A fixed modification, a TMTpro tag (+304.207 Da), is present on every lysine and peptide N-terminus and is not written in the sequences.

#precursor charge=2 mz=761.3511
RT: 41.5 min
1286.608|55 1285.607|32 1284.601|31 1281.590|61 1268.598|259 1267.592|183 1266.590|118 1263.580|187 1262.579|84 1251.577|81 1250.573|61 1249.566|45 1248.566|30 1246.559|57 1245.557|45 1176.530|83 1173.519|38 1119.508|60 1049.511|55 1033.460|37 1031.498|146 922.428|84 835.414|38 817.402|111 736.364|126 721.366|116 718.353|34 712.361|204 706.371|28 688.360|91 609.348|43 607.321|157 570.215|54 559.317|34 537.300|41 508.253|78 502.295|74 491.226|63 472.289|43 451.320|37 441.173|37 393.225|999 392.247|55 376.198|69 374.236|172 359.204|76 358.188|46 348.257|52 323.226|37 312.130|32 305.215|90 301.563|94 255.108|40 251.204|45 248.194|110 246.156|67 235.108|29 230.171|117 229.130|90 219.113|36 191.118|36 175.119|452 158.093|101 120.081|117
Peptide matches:
1. S[Phospho]QGEEVDFAR (confidence 99%)
Modified residues: phosphorylation on S1
Formula: C55[13C]7H98N15[15N]2O25P
Calculated mass: 1520.6833 Da
Precursor error: +2.9 ppm
Intensity explained: 53%
Bond coverage: 7 of 9
Source protein: N(G),N(G)-dimethylarginine dimethylaminohydrolase 1 (Ddah1, Q9CWS0)
Residues: 33-42
Protein's organism: Mus musculus
Ions assigned: 393.225 (y3); 175.119 (y1); 712.361 (precursor-H3PO4++); 607.321 (y5); 1031.498 (b7-H3PO4); 736.364 (y6); 120.081 (immonium F); 817.402 (b5-H3PO4); 158.093 (y1-NH3); 688.360 (b4-H3PO4); 229.130 (y2-NH3); 305.215 (cleaved tag); 922.428 (y8); 508.253 (y4); 502.295 (b2-H3PO4); 376.198 (y3-NH3); 246.156 (y2); 491.226 (y4-NH3); 1033.460 (y9-NH3); 191.118 (int. FA-CO); 219.113 (int. FA); 718.353 (y6-H2O); 559.317 (b3-H3PO4)

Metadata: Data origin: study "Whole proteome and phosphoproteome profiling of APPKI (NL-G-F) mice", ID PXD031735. Biological source: Mus musculus. Recorded for this sample: material: brain. The protein sample was treated with trypsin for digestion. Fragmentation by HCD; spectra measured on Q Exactive HF.